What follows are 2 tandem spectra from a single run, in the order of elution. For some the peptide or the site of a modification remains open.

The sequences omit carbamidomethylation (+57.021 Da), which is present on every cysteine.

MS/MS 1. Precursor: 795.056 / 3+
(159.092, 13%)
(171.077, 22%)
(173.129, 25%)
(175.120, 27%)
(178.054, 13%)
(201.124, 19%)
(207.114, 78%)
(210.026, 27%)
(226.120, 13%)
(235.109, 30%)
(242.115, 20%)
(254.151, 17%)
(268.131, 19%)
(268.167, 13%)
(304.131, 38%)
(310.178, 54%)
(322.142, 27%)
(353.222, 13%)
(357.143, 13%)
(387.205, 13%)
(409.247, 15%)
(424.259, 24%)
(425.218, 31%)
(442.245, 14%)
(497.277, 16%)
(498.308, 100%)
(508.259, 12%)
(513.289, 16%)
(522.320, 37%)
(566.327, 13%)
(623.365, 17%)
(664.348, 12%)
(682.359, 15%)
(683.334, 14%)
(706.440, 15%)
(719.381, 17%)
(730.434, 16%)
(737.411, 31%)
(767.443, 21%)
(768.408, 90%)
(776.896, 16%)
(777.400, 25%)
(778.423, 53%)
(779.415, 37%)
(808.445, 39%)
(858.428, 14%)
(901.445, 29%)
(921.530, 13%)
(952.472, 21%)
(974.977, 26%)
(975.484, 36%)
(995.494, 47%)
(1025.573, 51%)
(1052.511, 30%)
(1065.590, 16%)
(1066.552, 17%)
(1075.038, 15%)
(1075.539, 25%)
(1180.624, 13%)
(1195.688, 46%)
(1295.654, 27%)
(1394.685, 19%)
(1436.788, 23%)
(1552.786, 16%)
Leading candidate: AYSLFSYN(deam)TQGRDN(deam)ELLVYK
How sure: long shot
Competing matches: AYSLFSYNTQ(deam)GRDN(deam)ELLVYK (long shot); AYSLFSYN(deam)TQ(deam)GRDNELLVYK (long shot)
Interpreted peaks for the first candidate: 207.114 -> a2; 235.109 -> b2; 304.131 -> b3-H2O; 310.178 -> y2; 322.142 -> b3; 409.247 -> y3; 901.445 -> y15^2; 974.977 -> y16^2; 975.484 -> y16^2 13C; 1075.038 -> y18^2; 1075.539 -> y18^2 13C

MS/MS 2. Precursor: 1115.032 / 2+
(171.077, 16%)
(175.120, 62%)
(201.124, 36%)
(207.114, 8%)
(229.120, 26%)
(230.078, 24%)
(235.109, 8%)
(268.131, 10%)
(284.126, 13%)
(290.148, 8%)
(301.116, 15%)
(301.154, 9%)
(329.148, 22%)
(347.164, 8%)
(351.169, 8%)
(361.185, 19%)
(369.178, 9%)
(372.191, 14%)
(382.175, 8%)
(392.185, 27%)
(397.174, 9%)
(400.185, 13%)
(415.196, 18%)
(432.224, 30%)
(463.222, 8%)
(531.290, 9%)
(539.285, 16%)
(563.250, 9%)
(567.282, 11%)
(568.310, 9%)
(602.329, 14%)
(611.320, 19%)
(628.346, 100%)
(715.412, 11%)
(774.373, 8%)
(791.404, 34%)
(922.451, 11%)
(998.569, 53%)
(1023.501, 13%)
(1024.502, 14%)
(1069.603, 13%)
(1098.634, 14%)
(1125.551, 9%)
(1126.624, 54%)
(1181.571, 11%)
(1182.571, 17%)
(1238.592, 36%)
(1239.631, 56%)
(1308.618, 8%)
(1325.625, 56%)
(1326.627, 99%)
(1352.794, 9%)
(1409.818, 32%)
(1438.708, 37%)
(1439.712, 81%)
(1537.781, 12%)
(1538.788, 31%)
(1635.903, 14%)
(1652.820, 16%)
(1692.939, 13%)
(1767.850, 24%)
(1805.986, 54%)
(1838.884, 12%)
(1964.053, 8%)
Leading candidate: DLYANN(deam)VLSGGTTMYPGIADR
How sure: very likely
Competing matches: DLYAN(deam)NVLSGGTTMYPGIADR (long shot)
Interpreted peaks for the first candidate: 175.120 -> y1; 201.124 -> a2; 229.120 -> b2; 290.148 -> y2; 301.116 -> int. ANN(deam); 329.148 -> int. NN(deam)V; 361.185 -> y3; 392.185 -> b3; 400.185 -> int. ANN(deam)V; 463.222 -> b4; 531.290 -> y5; 611.320 -> y6-NH3; 628.346 -> y6; 791.404 -> y7; 922.451 -> y8; 1023.501 -> y9; 1024.502 -> y9 13C; 1181.571 -> y11; 1238.592 -> y12; 1325.625 -> y13; 1438.708 -> y14; 1537.781 -> y15; 1652.820 -> y16

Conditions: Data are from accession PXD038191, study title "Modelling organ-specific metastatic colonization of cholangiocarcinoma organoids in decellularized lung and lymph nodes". Derived from Homo sapiens. Decellularized scaffolds homogenized, reduced, alkylated, PNGase F and trypsin digested, C18 stage-tip desalted; nanoLC 90 min gradient, Orbitrap Fusion Lumos, HCD data-dependent acquisition, label-free. The sample: material: decellularized lung tissue. Peptides were generated by digestion with trypsin. Instrument = Orbitrap Fusion Lumos; fragmentation = HCD.